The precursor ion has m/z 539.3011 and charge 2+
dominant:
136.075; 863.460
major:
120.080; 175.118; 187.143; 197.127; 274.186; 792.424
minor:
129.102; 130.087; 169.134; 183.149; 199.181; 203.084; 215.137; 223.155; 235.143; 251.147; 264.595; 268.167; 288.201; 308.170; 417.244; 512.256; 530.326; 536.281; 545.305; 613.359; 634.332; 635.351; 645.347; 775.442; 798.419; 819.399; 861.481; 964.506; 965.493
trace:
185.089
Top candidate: LTAFDLEIR, probability 0.99
Molecular formula: C49H80N12O15; Share of listed intensity explained: 47%; Bonds covered: 8 of 8; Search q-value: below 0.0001; Order not shown by the fragments: none
Marked peaks: 863.46: y7, 175.12: y1, 187.14: a2, 120.08: imm F, 792.42: y6, 197.13: b2-H2O, 964.51: y8, 530.33: y4, 288.20: y2, 645.35: y5, 215.14: b2, 268.17: b3-H2O, 417.24: y3

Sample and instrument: The sample derives from Caenorhabditis elegans. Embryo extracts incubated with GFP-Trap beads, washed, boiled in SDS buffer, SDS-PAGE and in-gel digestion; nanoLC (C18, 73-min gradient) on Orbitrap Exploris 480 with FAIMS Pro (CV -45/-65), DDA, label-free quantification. Recorded for this sample: material: embryos; treatment: heat stress (26 °C); extract: GFP-Trap immunoprecipitation. Proteins were digested with trypsin. MS2 spectra: HCD, acquired on Orbitrap Exploris 480.